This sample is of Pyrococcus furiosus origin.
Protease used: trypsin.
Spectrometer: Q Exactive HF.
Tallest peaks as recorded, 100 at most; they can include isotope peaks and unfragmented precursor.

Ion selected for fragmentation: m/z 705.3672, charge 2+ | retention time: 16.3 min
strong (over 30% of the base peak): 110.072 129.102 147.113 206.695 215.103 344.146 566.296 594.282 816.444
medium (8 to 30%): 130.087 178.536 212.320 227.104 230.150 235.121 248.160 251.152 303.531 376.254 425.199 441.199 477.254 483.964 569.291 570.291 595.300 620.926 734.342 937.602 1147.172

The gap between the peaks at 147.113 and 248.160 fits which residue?
The match is threonine (T): gap 101.047, residue mass 101.048.

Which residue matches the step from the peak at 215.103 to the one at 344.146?
Difference 129.043, in line with glutamate (E) (residue mass 129.043).

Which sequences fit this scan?
VDEIHPEVDKTK - 0.99

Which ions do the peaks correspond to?
110.072 = imm. H, 129.102 = y1-H2O, 130.087 = y1-NH3, 147.113 = y1, 215.103 = b2, 227.104 = int. PE, 230.150 = y2-H2O, 235.121 = int. HP, 248.160 = y2, 251.152 = int. IH, 344.146 = b3, 376.254 = y3, 441.199 = int. PEVD, 477.254 = y8++, 566.296 = a5, 569.291 = int. PEVDK, 570.291 = int. PEVDK M+1, 594.282 = b5, 816.444 = y7

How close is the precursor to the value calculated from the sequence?
The deviation from the calculated m/z of 705.3672 is 0.0 ppm.

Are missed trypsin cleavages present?
The peptide has 1, after K10.

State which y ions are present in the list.
y1, y2, y3, y7 and y8.